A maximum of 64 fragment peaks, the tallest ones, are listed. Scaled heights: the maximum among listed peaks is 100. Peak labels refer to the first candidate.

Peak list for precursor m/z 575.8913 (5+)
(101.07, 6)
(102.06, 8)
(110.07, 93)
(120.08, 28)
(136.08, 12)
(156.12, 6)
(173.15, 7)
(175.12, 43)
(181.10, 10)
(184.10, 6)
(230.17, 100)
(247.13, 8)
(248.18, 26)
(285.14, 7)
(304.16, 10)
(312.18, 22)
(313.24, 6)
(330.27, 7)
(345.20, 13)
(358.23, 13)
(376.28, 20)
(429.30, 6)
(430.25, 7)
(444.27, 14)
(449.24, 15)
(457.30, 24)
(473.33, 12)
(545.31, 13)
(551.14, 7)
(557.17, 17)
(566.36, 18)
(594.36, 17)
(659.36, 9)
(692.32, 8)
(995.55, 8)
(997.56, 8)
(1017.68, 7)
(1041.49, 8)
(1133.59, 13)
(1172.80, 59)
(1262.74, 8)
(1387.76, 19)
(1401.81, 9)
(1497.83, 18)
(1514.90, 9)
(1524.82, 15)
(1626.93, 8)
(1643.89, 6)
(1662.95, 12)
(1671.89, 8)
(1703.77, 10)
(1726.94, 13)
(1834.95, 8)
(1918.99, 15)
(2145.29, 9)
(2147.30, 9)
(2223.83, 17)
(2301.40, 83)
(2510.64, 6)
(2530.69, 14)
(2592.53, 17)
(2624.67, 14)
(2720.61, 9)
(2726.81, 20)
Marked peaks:
175.12 → y1 +R
312.18 → y2 +H
449.24 → y3 +H
692.32 → y5 +NE
1041.49 → y8 +TFT
345.20 → b1 +(+229.16)-D
444.27 → b2 +V
545.31 → b3 +T
659.36 → b4 +N
1387.76 → b8
1524.82 → b9 +H
1671.89 → b10 +F
1834.95 → b11 +Y
1918.99 → b12-17
1643.89 → a10
101.07 → imm Q
102.06 → imm E
110.07 → imm H
120.08 → imm F
136.08 → imm Y
230.17 → intact tag
Proposed peptides:
  (+229.16)-DVTNNQEK(+229.16)HFYTFTNEHHR (almost certain)
Molecular formula: C121[13C]8H189N35[15N]2O38 | Theoretical neutral mass: 2874.4203 Da | Intensity explained: 43% | Bonds covered: 12 of 18 | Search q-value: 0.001 | Source protein: Exosome complex exonuclease RRP44 (DIS3, Q9Y2L1) | Position in protein: 111-129 | Organism: Homo sapiens | Precursor neutral mass: 2874.420 Da

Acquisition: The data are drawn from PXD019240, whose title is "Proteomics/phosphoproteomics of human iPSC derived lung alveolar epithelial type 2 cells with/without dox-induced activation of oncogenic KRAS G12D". Sample source (organism): Homo sapiens. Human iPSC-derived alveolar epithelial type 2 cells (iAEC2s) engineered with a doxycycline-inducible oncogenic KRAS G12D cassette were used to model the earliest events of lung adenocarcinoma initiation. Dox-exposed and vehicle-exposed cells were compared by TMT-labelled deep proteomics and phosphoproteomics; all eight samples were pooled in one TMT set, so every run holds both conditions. Experimental condition: strain: iPSC line with NKX2-1 GFP and SFTPC tdTomato reporters; material: iPSC-derived alveolar epithelial type 2 cells; genotype: doxycycline-inducible KRAS G12D in AAVS1; extract: whole proteome; tmt mix: doxycycline vs vehicle. The digesting enzyme was trypsin. The instrument was Q Exactive HF-X. Fragment m/z values are singly charged equivalents where a charge could be assigned, and as recorded otherwise.